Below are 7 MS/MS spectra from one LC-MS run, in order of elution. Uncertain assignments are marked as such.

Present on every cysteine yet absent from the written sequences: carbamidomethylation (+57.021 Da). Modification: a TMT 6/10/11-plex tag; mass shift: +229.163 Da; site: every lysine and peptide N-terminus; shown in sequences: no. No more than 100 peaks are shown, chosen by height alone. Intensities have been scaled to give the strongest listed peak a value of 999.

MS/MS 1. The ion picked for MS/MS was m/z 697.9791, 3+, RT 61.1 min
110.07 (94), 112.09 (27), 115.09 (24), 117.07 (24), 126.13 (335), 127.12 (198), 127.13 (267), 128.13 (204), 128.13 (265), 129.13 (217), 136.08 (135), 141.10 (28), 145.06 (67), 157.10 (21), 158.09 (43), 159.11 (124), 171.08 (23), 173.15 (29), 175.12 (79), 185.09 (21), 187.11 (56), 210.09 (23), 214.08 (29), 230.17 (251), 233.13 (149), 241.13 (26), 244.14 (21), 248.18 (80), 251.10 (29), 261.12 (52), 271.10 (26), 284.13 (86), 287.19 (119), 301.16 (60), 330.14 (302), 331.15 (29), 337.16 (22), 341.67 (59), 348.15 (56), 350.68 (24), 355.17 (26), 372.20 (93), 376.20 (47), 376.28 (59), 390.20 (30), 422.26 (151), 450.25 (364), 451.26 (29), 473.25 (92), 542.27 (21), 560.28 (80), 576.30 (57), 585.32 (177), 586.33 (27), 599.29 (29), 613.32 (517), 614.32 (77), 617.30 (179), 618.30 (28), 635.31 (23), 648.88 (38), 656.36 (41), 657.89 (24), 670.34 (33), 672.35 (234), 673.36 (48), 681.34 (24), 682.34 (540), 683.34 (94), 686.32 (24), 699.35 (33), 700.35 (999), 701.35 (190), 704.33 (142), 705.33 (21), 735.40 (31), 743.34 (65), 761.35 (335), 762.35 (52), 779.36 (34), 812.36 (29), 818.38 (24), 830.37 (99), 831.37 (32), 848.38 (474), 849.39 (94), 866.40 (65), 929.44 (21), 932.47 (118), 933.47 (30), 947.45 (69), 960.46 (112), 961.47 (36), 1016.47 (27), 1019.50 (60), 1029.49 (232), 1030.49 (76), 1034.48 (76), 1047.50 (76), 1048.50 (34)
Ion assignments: y1+ +R = 175.12; y7+ = 635.31; b1+ +G = 287.19; b2+ +Y = 450.25; b3+ +Y = 613.32; b4+ +S = 700.35; b6+ +PY = 960.46; b7+ +S = 1047.50; y1-NH3+ = 158.09; y2-H2O+ = 244.14; y3-H2O+ = 301.16; y4-H2O+ = 372.20; y5-H2O+ = 473.25; y6-H2O+ = 560.28; y7-H2O+ = 617.30; y8-H3PO4+ = 704.33; y9-H3PO4+ = 761.35; y10-H3PO4+ = 848.38; y11-H3PO4+ = 947.45; y12-H3PO4+ = 1034.48; b4-H2O+ = 682.34; b7-H2O+ = 1029.49; a2+ = 422.26; a3+ = 585.32; a4+ = 672.35; a6+ = 932.47; a7+ = 1019.50; internal SG-CO = 117.07; internal SG = 145.06; internal SP-CO = 157.10; internal SV-CO = 159.11; internal SP = 185.09; internal SV = 187.11; internal PY-CO = 233.13; internal YS = 251.10; internal PY = 261.12; internal YSP-H2O = 330.14; internal YSP = 348.15; imm(R-NH3) = 112.09; imm(Y) = 136.08; cleaved tag = 230.17; reporter = 126.13; reporter = 127.12; reporter = 127.13; reporter = 128.13; reporter = 128.13; reporter = 129.13; internal YSP-H2O isotope = 331.15; b2+ isotope = 451.26; a3+ isotope = 586.33; b3+ isotope = 614.32; y7-H2O+ isotope = 618.30; a4+ isotope = 673.36; b4-H2O+ isotope = 683.34; b4+ isotope = 701.35; y8-H3PO4+ isotope = 705.33; y9-H3PO4+ isotope = 762.35; y10-H3PO4+ isotope = 849.39; a6+ isotope = 933.47; b6+ isotope = 961.47; b7-H2O+ isotope = 1030.49; b7+ isotope = 1048.50
Possible sequences:
1. GYYSPYSVSGS[+79.9663]GSTAGSR [0.50]
2. GYYSPYSVSGSGS[+79.9663]TAGSR [0.30]
3. GYYSPYSVSGSGSTAGS[+79.9663]R [0.15]
Positional isomers that this scan does not fully resolve.
Source protein: Plectin (PLEC, Q15149)
Protein positions: 4610-4627
Neutral mass: 2090.915 Da

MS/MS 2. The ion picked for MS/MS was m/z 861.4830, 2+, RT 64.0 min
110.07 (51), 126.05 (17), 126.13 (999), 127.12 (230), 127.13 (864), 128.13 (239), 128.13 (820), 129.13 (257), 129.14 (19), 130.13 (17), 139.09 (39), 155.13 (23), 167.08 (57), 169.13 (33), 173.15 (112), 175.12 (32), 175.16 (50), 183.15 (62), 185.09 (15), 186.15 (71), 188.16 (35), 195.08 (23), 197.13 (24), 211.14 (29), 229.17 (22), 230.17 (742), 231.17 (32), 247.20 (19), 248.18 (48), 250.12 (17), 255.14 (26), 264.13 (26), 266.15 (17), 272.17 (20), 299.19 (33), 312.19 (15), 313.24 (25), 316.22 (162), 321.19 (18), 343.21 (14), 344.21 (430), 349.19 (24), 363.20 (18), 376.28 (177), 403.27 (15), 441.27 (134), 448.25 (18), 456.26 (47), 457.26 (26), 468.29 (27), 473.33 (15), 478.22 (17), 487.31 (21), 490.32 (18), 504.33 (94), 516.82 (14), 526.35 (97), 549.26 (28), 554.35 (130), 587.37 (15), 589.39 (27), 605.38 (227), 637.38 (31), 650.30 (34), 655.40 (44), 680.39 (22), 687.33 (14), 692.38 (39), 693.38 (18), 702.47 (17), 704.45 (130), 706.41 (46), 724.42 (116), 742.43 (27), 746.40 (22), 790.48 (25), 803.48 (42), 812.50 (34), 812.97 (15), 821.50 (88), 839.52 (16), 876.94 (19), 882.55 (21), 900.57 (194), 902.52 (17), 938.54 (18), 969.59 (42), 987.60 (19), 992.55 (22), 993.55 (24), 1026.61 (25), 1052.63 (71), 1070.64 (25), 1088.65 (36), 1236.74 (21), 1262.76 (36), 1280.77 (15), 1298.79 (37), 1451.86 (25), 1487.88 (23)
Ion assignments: y1+ +K = 376.28; y2+ +Q = 504.33; y3+ +T = 605.38; y4+ +V = 704.45; y6+ +PV = 900.57; b1+ +N = 344.21; b2+ +P = 441.27; b3+ +I = 554.35; b4+ +T = 655.40; y2-NH3+ = 487.31; y3-H2O+ = 587.37; y6-H2O+ = 882.55; y7-H3PO4+ = 969.59; y8-H3PO4+ = 1070.64; y10-H3PO4+ = 1280.77; b4-H2O+ = 637.38; b5-H3PO4+ = 724.42; a1+ = 316.22; a3+ = 526.35; precursor-H3PO4++ = 812.50; internal PV-CO = 169.13; internal PI-CO = 183.15; internal PV = 197.13; internal PI = 211.14; internal PIT = 312.19; cleaved tag = 230.17; reporter = 126.13; reporter = 127.12; reporter = 127.13; reporter = 128.13; reporter = 128.13; reporter = 129.13; reporter = 129.14; reporter = 130.13; cleaved tag isotope = 231.17
Possible sequences:
1. NPITS[+79.9663]PVVTQK [0.98]
Mods: phosphorylation on S5
Chemical formula: C68[13C]8H131N16[15N]2O24P
Monoisotopic mass: 1720.9530 Da
Intensity explained: 77%
Cleavages seen: 9 of 10
Source protein: 3-hydroxy-3-methylglutaryl-coenzyme A reductase (HMGCR, P04035)
Protein positions: 352-362
Neutral mass: 1720.951 Da

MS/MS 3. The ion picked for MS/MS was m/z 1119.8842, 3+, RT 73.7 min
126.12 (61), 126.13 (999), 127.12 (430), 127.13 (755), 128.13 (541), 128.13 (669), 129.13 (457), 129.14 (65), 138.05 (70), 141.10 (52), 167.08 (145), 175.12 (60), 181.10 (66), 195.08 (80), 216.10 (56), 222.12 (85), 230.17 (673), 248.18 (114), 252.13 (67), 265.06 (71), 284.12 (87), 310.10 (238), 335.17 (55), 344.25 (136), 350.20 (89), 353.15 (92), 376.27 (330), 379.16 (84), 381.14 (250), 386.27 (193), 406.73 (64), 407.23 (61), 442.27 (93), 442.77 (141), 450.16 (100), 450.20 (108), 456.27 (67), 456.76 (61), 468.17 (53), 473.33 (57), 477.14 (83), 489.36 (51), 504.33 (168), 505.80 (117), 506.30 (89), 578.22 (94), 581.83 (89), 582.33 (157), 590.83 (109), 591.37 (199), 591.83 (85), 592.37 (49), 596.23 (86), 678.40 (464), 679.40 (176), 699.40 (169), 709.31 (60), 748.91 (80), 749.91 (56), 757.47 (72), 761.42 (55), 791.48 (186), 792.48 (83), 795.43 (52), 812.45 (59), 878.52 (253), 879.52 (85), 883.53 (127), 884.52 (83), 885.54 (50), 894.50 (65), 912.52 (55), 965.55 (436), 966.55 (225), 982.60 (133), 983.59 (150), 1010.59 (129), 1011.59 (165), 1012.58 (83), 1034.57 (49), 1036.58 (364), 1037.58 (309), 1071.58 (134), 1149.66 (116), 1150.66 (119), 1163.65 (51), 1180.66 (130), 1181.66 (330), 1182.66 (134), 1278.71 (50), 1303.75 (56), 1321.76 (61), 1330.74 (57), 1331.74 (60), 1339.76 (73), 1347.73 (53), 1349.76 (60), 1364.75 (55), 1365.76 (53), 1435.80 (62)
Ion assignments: y1+ +K = 376.27; y2+ +Q = 504.33; y3+ +S = 591.37; y4+ +S = 678.40; y5+ +L = 791.48; y6+ +S = 878.52; y7+ +S = 965.55; y8+ +A = 1036.58; y9+ +L = 1149.66; y11+ +SQ = 1364.75; y12+ +A = 1435.80; b1+ +R = 386.27; b5+ = 812.45; b5++ = 406.73; b6++ +V = 456.27; b7+ +V = 1010.59; b7++ = 505.80; y11-NH3+ = 1347.73; b5-NH3+ = 795.43; b6-NH3+ = 894.50; b9-H3PO4+ = 1180.66; b9-H3PO4++ = 590.83; a7+ = 982.60; internal PDA = 284.12; internal PS[+79.9663]PD = 477.14; cleaved tag = 230.17; reporter = 126.12; reporter = 126.13; reporter = 127.12; reporter = 127.13; reporter = 128.13; reporter = 128.13; reporter = 129.13; reporter = 129.14; b6++ isotope = 456.76; b7++ isotope = 506.30; y3+ isotope = 592.37; y4+ isotope = 679.40; y5+ isotope = 792.48; y6+ isotope = 879.52; y7+ isotope = 966.55; b7+ isotope = 1011.59; b7+ 2nd isotope = 1012.58; y8+ isotope = 1037.58; y9+ isotope = 1150.66; y11+ isotope = 1365.76
Possible sequences:
1. RTPNNVVST[+79.9663]PAPS[+79.9663]PDASQLASSLSSQK [0.85]
2. RTPNNVVS[+79.9663]TPAPS[+79.9663]PDASQLASSLSSQK [0.10]
Positional isomers that this scan does not fully resolve.
Mods: phosphorylation on T9 and phosphorylation on S13
Chemical formula: C130[13C]8H233N37[15N]2O53P2
Monoisotopic mass: 3356.6420 Da
Intensity explained: 67%
Cleavages seen: 15 of 26
Source protein: LIM domain only protein 7 (LMO7, Q8WWI1)
Protein positions: 948-974
Neutral mass: 3356.631 Da

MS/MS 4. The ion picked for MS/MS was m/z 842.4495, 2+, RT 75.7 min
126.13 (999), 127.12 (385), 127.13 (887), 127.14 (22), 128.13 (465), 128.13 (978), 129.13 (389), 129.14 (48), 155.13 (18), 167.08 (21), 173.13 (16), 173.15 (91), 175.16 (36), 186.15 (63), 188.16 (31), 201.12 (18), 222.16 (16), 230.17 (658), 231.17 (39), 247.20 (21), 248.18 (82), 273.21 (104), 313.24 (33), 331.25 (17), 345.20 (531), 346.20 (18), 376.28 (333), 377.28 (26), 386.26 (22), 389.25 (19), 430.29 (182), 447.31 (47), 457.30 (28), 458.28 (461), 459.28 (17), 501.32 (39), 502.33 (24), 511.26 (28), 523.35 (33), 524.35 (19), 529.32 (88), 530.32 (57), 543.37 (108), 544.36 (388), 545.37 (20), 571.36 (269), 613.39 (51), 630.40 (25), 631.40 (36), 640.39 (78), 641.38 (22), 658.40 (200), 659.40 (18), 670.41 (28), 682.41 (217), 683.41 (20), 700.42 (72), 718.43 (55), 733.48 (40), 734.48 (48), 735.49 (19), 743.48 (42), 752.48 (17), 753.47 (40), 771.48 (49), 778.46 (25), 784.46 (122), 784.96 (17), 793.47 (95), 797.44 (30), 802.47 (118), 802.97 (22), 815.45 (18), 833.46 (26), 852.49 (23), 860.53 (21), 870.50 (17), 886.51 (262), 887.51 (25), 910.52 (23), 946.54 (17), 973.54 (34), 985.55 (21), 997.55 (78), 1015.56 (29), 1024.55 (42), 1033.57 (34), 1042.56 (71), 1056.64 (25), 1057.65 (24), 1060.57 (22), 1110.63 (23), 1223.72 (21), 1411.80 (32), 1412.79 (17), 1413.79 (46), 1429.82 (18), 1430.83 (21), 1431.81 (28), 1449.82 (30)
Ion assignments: y1+ +K = 376.28; y2+ +A = 447.31; y3+ +P = 544.36; b1+ +D = 345.20; b2+ +L = 458.28; b3+ +I = 571.36; b4+ +S = 658.40; b5+ +L = 771.48; b6+ +D = 886.51; b7+ +S = 973.54; y4-H3PO4+ = 613.39; y5-H3PO4+ = 700.42; y6-H3PO4+ = 815.45; y8-H3PO4+ = 1015.56; b4-H2O+ = 640.39; b5-H2O+ = 753.47; b8-H3PO4+ = 1042.56; a2+ = 430.29; a3+ = 543.37; a4+ = 630.40; a5+ = 743.48; precursor-H3PO4++ = 793.47; internal IS-CO = 173.13; internal IS = 201.12; cleaved tag = 230.17; reporter = 126.13; reporter = 127.12; reporter = 127.13; reporter = 127.14; reporter = 128.13; reporter = 128.13; reporter = 129.13; reporter = 129.14; cleaved tag isotope = 231.17; b1+ isotope = 346.20; y1+ isotope = 377.28; b2+ isotope = 459.28; y3+ isotope = 545.37; b4+ isotope = 659.40; b6+ isotope = 887.51
Possible sequences:
1. DLISLDSS[+79.9663]PAK [0.85]
2. DLISLDS[+79.9663]SPAK [0.10]
Positional isomers that this scan does not fully resolve.
Mods: phosphorylation on S8
Chemical formula: C65[13C]8H125N14[15N]2O26P
Monoisotopic mass: 1682.8898 Da
Intensity explained: 78%
Cleavages seen: 10 of 10
Source protein: Transcription factor SOX-13 (SOX13, Q9UN79)
Protein positions: 379-389
Neutral mass: 1682.884 Da

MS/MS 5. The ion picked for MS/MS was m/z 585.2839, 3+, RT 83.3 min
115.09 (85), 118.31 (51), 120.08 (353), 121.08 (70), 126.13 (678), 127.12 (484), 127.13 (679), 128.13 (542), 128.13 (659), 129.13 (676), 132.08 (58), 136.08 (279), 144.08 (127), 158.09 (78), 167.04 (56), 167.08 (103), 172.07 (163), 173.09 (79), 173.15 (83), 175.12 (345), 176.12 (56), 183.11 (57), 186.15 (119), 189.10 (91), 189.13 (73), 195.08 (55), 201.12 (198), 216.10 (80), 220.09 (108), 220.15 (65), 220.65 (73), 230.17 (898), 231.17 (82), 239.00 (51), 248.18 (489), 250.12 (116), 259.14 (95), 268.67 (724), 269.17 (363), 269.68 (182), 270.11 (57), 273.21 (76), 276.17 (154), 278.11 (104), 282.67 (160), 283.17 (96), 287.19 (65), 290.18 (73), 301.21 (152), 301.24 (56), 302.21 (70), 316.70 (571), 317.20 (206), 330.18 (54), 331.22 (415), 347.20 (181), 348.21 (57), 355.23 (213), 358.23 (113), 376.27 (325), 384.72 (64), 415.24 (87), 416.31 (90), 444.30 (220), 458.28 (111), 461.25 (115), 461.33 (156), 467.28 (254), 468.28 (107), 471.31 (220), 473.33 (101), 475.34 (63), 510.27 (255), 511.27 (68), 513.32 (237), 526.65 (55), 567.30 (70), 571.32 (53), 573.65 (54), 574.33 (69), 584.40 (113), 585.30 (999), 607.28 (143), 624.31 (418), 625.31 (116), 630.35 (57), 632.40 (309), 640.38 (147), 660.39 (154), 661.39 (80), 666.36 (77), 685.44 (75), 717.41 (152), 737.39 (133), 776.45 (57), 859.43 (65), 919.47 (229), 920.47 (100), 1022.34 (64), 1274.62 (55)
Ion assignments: y1+ +R = 175.12; y2+ +T = 276.17; y3+ +A = 347.20; y4+ +Y = 510.27; y5+ +N = 624.31; y6+ +L = 737.39; b1+ +T = 331.22; b2+ +L = 444.30; y1-NH3+ = 158.09; y2-NH3+ = 259.14; y3-NH3+ = 330.18; y5-NH3+ = 607.28; b3-H3PO4+ = 513.32; b4-H3PO4+ = 660.39; b5-H3PO4+ = 717.41; b7-H3PO4+ = 919.47; a2+ = 416.31; imm(F) = 120.08; imm(Y) = 136.08; cleaved tag = 230.17; reporter = 126.13; reporter = 127.12; reporter = 127.13; reporter = 128.13; reporter = 128.13; reporter = 129.13; imm(F) isotope = 121.08; y1+ isotope = 176.12; cleaved tag isotope = 231.17; y4+ isotope = 511.27; y5+ isotope = 625.31; b4-H3PO4+ isotope = 661.39; b7-H3PO4+ isotope = 920.47
Possible sequences:
1. TLS[+79.9663]FGSDLNYATR [0.95]
Mods: phosphorylation on S3
Chemical formula: C71[13C]4H118N18[15N]O27P
Monoisotopic mass: 1752.8287 Da
Intensity explained: 49%
Cleavages seen: 8 of 12
Source protein: Eukaryotic translation initiation factor 3 subunit A (EIF3A, Q14152)
Protein positions: 490-502
Neutral mass: 1752.830 Da

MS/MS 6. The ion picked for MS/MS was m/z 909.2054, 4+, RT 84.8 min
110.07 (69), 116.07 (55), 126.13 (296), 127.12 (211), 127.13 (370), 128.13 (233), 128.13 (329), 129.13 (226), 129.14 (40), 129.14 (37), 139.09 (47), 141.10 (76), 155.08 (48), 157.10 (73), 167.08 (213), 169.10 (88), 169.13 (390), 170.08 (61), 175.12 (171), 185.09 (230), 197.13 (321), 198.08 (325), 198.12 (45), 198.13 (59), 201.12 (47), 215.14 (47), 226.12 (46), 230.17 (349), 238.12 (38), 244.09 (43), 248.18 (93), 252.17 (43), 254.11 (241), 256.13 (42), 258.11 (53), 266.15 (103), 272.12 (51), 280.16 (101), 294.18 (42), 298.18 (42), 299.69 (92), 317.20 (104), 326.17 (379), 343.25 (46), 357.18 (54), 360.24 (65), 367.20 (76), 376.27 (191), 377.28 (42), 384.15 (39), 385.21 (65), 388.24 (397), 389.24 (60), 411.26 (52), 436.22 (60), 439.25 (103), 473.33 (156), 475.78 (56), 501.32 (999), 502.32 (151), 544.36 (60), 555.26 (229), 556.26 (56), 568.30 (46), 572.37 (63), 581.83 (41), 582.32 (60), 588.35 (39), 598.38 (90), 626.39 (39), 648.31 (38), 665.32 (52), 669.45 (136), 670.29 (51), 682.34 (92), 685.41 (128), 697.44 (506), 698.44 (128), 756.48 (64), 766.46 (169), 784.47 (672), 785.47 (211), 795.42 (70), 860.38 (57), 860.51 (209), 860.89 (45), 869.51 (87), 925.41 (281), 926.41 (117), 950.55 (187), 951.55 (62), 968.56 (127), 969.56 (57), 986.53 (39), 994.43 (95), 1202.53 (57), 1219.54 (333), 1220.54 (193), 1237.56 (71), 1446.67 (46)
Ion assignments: y1+ +R = 175.12; y4+ +QHD = 555.26; y5+ +D = 670.29; y8+ +PGT = 925.41; b1+ +S = 317.20; b2+ +A = 388.24; b3+ +L = 501.32; b4+ +P = 598.38; b5+ +V = 697.44; b6+ +S = 784.47; b8+ +PS = 968.56; y9-H3PO4+ = 994.43; y11-H3PO4+ = 1219.54; y13-H3PO4+ = 1446.67; b6-H2O+ = 766.46; b8-H2O+ = 950.55; a2+ = 360.24; a3+ = 473.33; a5+ = 669.45; a6+ = 756.48; internal AP-CO = 141.10; internal PG = 155.08; internal SP-CO = 157.10; internal SP-H2O = 167.08; internal AP = 169.10; internal PV-CO = 169.13; internal SP = 185.09; internal PV = 197.13; internal PQ-CO = 198.12; internal SI = 201.12; internal PQ = 226.12; internal SAP-H2O = 238.12; internal EN = 244.09; internal SPS-H2O = 254.11; internal SAP = 256.13; internal SPS = 272.12; internal PSI-H2O = 280.16; internal PVP = 294.18; internal PSI = 298.18; internal PVE = 326.17; internal IEN = 357.18; internal SPSI = 385.21; internal PVEI = 439.25; internal PVEIE = 568.30; internal PVEIEN = 682.34; imm(H) = 110.07; cleaved tag = 230.17; reporter = 126.13; reporter = 127.12; reporter = 127.13; reporter = 128.13; reporter = 128.13; reporter = 129.13; reporter = 129.14; reporter = 129.14; internal PV isotope = 198.13; b2+ isotope = 389.24; b3+ isotope = 502.32; y4+ isotope = 556.26; b5+ isotope = 698.44; b6+ isotope = 785.47; y8+ isotope = 926.41; b8-H2O+ isotope = 951.55; b8+ isotope = 969.56; y11-H3PO4+ isotope = 1220.54
Possible sequences:
1. SALPVSPSISSAPVPVEIENLPQS[+79.9663]PGTDQHDR [0.90]
Mods: phosphorylation on S24
Chemical formula: C151[13C]4H251N41[15N]O56P
Monoisotopic mass: 3632.7926 Da
Intensity explained: 81%
Cleavages seen: 11 of 31
Source protein: Band 4.1-like protein 5 (EPB41L5, Q9HCM4)
Protein positions: 413-444
Neutral mass: 3632.792 Da

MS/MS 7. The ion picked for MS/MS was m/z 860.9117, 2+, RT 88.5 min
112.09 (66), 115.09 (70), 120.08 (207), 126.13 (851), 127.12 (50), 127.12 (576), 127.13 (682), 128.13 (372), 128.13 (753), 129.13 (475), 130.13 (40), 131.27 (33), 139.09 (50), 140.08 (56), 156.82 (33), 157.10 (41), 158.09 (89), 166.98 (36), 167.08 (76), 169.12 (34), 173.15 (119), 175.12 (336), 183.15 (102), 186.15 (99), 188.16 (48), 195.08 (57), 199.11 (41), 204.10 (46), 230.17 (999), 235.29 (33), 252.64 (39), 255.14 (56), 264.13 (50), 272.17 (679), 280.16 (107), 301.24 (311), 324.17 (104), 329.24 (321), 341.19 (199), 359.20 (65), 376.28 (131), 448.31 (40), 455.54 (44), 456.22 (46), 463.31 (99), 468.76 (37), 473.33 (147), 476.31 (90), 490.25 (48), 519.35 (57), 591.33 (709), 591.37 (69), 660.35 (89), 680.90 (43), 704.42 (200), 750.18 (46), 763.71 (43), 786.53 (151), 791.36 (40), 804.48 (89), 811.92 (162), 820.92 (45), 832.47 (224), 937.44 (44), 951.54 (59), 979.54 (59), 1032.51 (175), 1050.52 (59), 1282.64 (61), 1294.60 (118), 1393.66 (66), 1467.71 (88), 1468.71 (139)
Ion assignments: y1+ +R = 175.12; y2+ +P = 272.17; b1+ +V = 329.24; b2+ +F = 476.31; b3+ +D = 591.33; b4+ +L = 704.42; b5+ +Q = 832.47; b6+ +F = 979.54; b9+ +STD = 1282.64; y1-NH3+ = 158.09; y2-NH3+ = 255.14; y3-H3PO4+ = 341.19; y4-H3PO4+ = 456.22; y7-H3PO4+ = 791.36; y9-H3PO4+ = 1032.51; y11-H3PO4+ = 1294.60; a1+ = 301.24; a2+ = 448.31; a5+ = 804.48; a6+ = 951.54; precursor-H3PO4++ = 811.92; imm(R-NH3) = 112.09; imm(F) = 120.08; cleaved tag = 230.17; reporter = 126.13; reporter = 127.12; reporter = 127.12; reporter = 127.13; reporter = 128.13; reporter = 128.13; reporter = 129.13; reporter = 130.13
Possible sequences:
1. VFDLQFSTDS[+79.9663]PR [0.98]
Mods: phosphorylation on S10
Chemical formula: C71[13C]4H115N17[15N]O26P
Monoisotopic mass: 1719.8072 Da
Intensity explained: 77%
Cleavages seen: 9 of 11
Source protein: Condensin complex subunit 2 (NCAPH, Q15003)
Protein positions: 72-83
Neutral mass: 1719.809 Da

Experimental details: Biological source: Homo sapiens. Conditions of this sample: strain: HuCCT1; material: biliary tract cancer cells; extract: IMAC phosphopeptide enrichment. The proteins had been digested by trypsin. Acquisition was done on Q Exactive.